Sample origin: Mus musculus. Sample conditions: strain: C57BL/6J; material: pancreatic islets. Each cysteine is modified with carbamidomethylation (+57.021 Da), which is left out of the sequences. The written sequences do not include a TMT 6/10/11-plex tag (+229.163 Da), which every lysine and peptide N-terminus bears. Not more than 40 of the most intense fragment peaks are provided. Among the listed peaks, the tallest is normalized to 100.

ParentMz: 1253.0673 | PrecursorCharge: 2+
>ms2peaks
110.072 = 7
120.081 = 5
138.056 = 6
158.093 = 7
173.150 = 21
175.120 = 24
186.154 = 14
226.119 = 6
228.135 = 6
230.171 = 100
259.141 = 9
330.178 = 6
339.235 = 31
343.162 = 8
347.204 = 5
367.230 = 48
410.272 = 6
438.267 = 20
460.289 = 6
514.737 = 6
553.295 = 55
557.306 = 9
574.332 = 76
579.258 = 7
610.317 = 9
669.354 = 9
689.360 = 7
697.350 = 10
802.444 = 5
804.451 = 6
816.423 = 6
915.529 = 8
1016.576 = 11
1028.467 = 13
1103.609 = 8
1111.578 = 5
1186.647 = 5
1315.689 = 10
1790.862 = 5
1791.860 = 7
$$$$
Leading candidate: HADGSFS[Phospho]DEM[Oxidation]STILDNLATR
Assignment confidence: 0.85
Competing matches: HADGS[Phospho]FSDEM[Oxidation]STILDNLATR 0.10
Mods: phosphorylation on S7 and oxidation on M10
Bonds covered: 14 of 19
Protein match: Pro-glucagon (Gcg, P55095)
Stretches of unproven order: F6-M10, A18-T19
Assignments (top candidate):
- y(1), 175.12
- y(3), 347.20
- y(4), 460.29
- y(5), 574.33
- y(6), 689.36
- y(7), 802.44
- y(8), 915.53
- y(9), 1016.58
- y(10), 1103.61
- b(1), 367.23
- b(2), 438.27
- b(3), 553.30
- b(4), 610.32
- b(5), 697.35
- y(1)-NH3, 158.09
- y(2)-NH3, 259.14
- y(3)-NH3, 330.18
- y(5)-NH3, 557.31
- y(11)-CH4SO, 1186.65
- y(12)-CH4SO, 1315.69
- b(8)-H3PO4, 1028.47
- a(1), 339.24
- a(2), 410.27
- a(5), 669.35
- internal-NL, 228.14
- internal-LDN, 343.16
- H immonium, 110.07
- F immonium, 120.08
- intact tag, 230.17